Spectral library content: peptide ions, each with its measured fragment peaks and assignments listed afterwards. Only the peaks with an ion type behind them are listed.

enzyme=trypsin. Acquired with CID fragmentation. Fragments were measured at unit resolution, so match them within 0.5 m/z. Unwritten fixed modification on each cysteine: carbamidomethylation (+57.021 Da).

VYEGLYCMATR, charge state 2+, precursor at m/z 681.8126
(235.07,23) = a2
(262.95,28) = b2
(477.97,27) = y4
(550.71,53) = y9²⁺
(562.07,56) = b5
(638.03,97) = y5
(639.04,27) = y5 isotope
(725.03,35) = b6
(801.07,100) = y6
(802.14,62) = y6 isotope
(914.31,51) = y7
(971.24,57) = y8
(972.17,41) = y8 isotope
(1087.10,24) = b9
(1100.19,56) = y9
(1101.15,34) = y9 isotope
Reliability: very strong, 98%

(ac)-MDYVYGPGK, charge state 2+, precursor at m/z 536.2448
(301.00,19) = y3
(358.09,76) = y4
(359.14,17) = y4 isotope
(449.68,100) = y8²⁺
(451.89,26) = b3
(521.10,98) = y5
(522.08,43) = y5 isotope
(526.79,97) = parent-H2O²⁺
(551.02,70) = b4
(552.06,20) = b4 isotope
(620.11,34) = y6
(620.98,15) = y6 isotope
(714.01,54) = b5
(714.94,24) = b5 isotope
(771.00,21) = b6
(783.18,17) = y7
(898.15,32) = y8
(899.08,18) = y8 isotope
Reliability: very strong, 99%

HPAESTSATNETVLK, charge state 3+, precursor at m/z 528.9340
(235.05,3) = b2
(260.14,5) = y2
(359.06,3) = y3
(382.13,9) = b8-H2O²⁺
(402.65,7) = y7²⁺
(438.16,3) = y8²⁺
(441.51,9) = b9²⁺
(460.17,4) = y4
(481.68,6) = y9²⁺
(523.02,100) = parent-H2O³⁺
(563.20,6) = b11²⁺
(589.15,4) = y5
(590.01,2) = y5 isotope
(613.77,5) = b12²⁺
(623.12,3) = b6
(663.29,9) = b13²⁺
(703.18,8) = y6
(704.07,3) = y6 isotope
(710.30,5) = b7
(720.21,11) = b14²⁺
Reliability: very strong, 99%